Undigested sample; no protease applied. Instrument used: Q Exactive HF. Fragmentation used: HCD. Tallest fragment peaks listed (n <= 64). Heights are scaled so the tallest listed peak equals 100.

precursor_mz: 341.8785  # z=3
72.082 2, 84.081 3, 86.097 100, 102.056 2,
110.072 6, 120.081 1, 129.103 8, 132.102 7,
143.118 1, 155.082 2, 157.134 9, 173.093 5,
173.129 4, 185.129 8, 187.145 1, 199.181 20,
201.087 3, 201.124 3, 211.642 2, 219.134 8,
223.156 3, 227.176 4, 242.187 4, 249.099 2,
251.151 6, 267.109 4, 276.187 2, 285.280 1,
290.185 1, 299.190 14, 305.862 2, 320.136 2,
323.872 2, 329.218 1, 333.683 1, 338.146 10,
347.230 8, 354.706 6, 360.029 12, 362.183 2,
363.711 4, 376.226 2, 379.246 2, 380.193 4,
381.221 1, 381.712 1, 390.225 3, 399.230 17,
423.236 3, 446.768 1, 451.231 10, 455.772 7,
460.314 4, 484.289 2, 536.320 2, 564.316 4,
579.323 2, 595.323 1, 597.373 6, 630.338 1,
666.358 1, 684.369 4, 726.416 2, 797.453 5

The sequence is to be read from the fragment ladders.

A precursor at m/z 341.8785 with charge 3+ means a neutral mass of 1022.614 Da.

We read the y series from the C-terminus, starting from water plus a proton (19.018):
y1 132.102: +113.084 = L/I
y2 219.134: +87.032 = S
y3 347.230: +128.096 = K
y4 460.314: +113.084 = L/I
y5 597.373: +137.059 = H
y6 726.416: +129.043 = E
y7 797.453: +71.037 = A
The gap from the last y ion to the whole peptide (MH+) is 226.17, which corresponds to tentatively L/I + L/I

b fragments, read from the N-terminus, starting with one proton (1.007):
b2 227.176: +226.169 = tentatively L/I + L/I
b(n) 564.316: +337.140 = an unassigned stretch

Reading, N- to C-terminus: {226.169}AEHLKSL (unresolved stretches are given as masses). L is written for L/I.

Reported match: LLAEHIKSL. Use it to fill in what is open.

226.169: LL, 226.168 by calculation
Its calculated mass is 1022.612 Da, and the precursor gives 1022.614.

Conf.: confident
Annotation: 132.10 is y1; 219.13 is y2; 347.23 is y3; 460.31 is y4; 597.37 is y5; 299.19 is y5^2; 726.42 is y6; 363.71 is y6^2; 797.45 is y7; 399.23 is y7^2; 455.77 is y8^2; 227.18 is b2; 564.32 is b5; 446.77 is b8^2; 201.12 is y2-H2O; 329.22 is y3-H2O; 290.19 is y5-H2O^2; 354.71 is y6-H2O^2; 390.23 is y7-H2O^2; 199.18 is a2; 536.32 is a5; 157.13 is internal LA-CO; 173.09 is internal AE-CO; 185.13 is internal LA; 201.09 is internal AE; 223.16 is internal HI-CO; 242.19 is internal IK; 249.10 is internal EH-H2O; 251.15 is internal HI; 267.11 is internal EH; 320.14 is internal AEH-H2O; 338.15 is internal AEH; 362.18 is internal EHI-H2O; 379.25 is internal HIK; 380.19 is internal EHI; 451.23 is internal LAEH; 84.08 is imm(K-NH3); 86.10 is imm(L/I); 102.06 is imm(E); 110.07 is imm(H)